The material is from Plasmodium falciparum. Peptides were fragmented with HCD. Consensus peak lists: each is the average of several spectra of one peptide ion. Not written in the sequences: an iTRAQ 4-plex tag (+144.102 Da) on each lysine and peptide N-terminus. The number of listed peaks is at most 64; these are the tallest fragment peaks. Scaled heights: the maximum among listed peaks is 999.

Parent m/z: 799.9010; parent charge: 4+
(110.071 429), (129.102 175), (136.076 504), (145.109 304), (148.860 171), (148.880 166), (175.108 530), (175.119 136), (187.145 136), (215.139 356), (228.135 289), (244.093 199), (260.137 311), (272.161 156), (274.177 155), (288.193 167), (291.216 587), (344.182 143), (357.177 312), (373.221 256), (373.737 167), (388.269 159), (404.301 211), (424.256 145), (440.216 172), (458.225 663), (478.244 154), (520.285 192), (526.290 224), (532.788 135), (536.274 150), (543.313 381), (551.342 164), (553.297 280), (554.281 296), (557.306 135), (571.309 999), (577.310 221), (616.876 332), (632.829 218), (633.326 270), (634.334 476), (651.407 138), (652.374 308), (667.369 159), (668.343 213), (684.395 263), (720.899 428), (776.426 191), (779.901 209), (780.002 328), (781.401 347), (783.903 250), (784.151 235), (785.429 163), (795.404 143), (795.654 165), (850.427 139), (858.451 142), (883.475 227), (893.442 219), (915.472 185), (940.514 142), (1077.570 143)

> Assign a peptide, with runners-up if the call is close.
DIFNFSEQEINM[Oxidation]QHSDILEGERLK - very high

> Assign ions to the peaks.
| m/z | ion |
|---|---|
| 291.216 | y1 |
| 634.334 | b4 |
| 110.071 | immonium H |
| 720.899 | y11(2+) |
| 781.401 | b5 |
| 357.177 | internal EIN |
| 260.137 | b1 |
| 652.374 | y10(2+) |
| 145.109 | intact tag |
| 373.221 | b2 |
| 783.903 | p-CH4SO(4+) |
| 784.151 | p-CH4SO(4+) iso1 |
| 883.475 | y14-CH4SO(2+) |
| 404.301 | y2 |
| 520.285 | b3 |
| 776.426 | y12-NH3(2+) |
| 915.472 | y14(2+) |
| 373.737 | y5(2+) |
| 795.654 | p-NH3(4+) |
| 551.342 | y8(2+) |
| 795.404 | p-H2O(4+) |
| 858.451 | y13(2+) |
| 850.427 | b6-H2O |

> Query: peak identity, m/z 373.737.
It is y5(2+) at m/z 373.737: the last 5 residues (GERLK), charge 2+.

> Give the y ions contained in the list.
y1, y2, y5, y8, y10, y11, y13 and y14.

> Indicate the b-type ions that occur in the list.
b1, b2, b3, b4 and b5.